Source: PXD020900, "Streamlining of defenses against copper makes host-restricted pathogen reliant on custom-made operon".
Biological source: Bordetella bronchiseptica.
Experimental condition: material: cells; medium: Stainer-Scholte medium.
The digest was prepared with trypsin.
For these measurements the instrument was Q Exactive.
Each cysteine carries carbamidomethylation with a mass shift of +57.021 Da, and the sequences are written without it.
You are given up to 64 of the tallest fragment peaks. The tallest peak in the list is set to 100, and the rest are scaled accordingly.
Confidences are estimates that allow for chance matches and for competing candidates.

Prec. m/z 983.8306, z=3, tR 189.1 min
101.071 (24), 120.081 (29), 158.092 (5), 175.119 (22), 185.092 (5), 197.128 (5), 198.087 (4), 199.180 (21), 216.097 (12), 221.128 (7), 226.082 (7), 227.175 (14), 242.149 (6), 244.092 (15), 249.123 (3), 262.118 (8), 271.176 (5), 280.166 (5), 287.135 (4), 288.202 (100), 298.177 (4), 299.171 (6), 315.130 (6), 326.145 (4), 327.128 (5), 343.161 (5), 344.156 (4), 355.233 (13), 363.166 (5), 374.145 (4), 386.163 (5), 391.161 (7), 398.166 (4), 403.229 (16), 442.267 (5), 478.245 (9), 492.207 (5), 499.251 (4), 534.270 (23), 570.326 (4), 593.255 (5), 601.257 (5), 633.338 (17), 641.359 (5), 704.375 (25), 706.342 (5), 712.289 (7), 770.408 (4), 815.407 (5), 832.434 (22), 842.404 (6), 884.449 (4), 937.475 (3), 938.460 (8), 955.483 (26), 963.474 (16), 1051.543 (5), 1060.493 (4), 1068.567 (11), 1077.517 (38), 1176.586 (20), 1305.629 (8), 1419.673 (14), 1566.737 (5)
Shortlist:
1. LLQSQAENAILTTFNEVNMQAVMDLR (99%)
PTMs: none
Error: -1.2 ppm
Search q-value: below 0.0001
Source protein: Dihydrolipoyllysine-residue succinyltransferase (L490_3436, A0ABR4REN2)
Protein's organism: Bordetella bronchiseptica
Ion assignments: 101.071 (Imm-Q), 120.081 (Imm-F), 158.092 (y1-17), 175.119 (y1), 198.087 (int QS-18), 199.180 (a2), 216.097 (int QS), 221.128 (int TF-28), 226.082 (int EN-18), 227.175 (b2), 242.149 (int LQ), 244.092 (int EN), 249.123 (int TF), 262.118 (int FN), 271.176 (y2-17), 287.135 (int SQA), 288.202 (y2), 299.171 (int NAI), 315.130 (int AEN), 326.145 (int QSQ-18), 343.161 (int NEV), 344.156 (int QSQ), 355.233 (b3), 363.166 (int TFN), 391.161 (int FNE), 403.229 (y3), 442.267 (b4), 492.207 (int TFNE), 534.270 (y4), 570.326 (b5), 633.338 (y5), 641.359 (b6), 704.375 (y6), 770.408 (b7), 815.407 (y7-17), 832.434 (y7), 884.449 (b8), 937.475 (b9-18), 938.460 (b9-17), 955.483 (b9), 963.474 (y8), 1051.543 (b10-17), 1060.493 (y9-17), 1068.567 (b10), 1077.517 (y9), 1176.586 (y10), 1305.629 (y11), 1419.673 (y12), 1566.737 (y13)